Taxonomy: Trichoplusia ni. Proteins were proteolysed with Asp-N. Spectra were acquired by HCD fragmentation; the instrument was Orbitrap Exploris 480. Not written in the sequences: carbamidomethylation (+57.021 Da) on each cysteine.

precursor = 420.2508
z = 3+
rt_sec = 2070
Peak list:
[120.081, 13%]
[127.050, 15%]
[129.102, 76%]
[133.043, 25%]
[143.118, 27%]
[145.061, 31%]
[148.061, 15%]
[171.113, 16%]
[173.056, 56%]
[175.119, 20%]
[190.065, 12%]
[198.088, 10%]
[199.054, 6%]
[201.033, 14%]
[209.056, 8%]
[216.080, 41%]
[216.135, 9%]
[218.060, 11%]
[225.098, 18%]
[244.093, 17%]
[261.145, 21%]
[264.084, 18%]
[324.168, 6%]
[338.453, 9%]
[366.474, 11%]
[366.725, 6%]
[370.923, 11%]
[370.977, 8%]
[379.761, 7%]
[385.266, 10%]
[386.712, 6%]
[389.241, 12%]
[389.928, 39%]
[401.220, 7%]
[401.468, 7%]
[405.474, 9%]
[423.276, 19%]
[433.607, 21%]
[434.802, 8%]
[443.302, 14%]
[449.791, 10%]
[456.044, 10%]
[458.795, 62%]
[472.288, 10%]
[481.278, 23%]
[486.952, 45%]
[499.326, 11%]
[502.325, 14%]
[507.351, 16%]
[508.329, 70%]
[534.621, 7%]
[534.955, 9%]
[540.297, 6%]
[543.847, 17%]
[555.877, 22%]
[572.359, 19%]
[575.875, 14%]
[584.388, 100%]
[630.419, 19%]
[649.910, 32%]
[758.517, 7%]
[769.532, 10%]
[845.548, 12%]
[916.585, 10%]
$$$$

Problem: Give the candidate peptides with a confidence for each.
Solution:
1. DGAVASKKIKLE	99%

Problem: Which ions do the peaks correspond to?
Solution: 145.061 a2 | 148.061 y1 | 173.056 b2 | 244.093 b3 | 261.145 y2 | 379.761 y6++ | 389.241 y3 | 423.276 y7++ | 449.791 y8-H2O++ | 458.795 y8++ | 499.326 y9-H2O++ | 502.325 y4 | 508.329 y9++ | 543.847 y10++ | 572.359 y11++ | 630.419 y5 | 758.517 y6 | 845.548 y7 | 916.585 y8